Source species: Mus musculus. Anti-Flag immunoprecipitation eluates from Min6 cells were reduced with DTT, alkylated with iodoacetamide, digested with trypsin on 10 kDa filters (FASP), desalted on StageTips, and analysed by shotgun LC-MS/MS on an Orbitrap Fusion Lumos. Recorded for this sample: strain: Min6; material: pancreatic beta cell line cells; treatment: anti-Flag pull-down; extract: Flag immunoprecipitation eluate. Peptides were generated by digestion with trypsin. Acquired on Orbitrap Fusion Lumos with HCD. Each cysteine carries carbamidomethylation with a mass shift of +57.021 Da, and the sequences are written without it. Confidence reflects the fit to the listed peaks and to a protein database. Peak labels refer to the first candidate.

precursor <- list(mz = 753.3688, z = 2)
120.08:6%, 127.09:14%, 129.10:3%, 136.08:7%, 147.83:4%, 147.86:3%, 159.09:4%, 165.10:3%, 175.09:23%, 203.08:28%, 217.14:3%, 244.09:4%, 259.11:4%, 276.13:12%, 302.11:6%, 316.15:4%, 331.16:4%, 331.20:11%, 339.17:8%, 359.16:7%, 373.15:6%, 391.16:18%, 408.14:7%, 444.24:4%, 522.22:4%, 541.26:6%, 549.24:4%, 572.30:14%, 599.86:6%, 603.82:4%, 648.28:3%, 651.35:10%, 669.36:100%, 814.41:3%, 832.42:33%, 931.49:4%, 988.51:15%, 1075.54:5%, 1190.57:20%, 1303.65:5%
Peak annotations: {"331.20": "y3 +PSK", "572.30": "y6 +PGS", "669.36": "y7 +P", "832.42": "y8 +Y", "931.49": "y9 +V", "988.51": "y10 +G", "1075.54": "y11 +S", "1190.57": "y12 +D", "1303.65": "y13 +L", "203.08": "b2 +AM", "129.10": "y1-H2O", "651.35": "y7-H2O", "814.41": "y8-H2O", "175.09": "a2", "316.15": "internal LDS", "339.17": "internal PPGS", "359.16": "internal DSGV", "136.08": "Imm-Y"}
Candidates: {"AMLDSGVYPPGSPSK": 0.99}
Mods: none
Error: -0.1 ppm
Explained intensity: 70%
Bond coverage: 9 of 14
Neutral mass: 1504.723 Da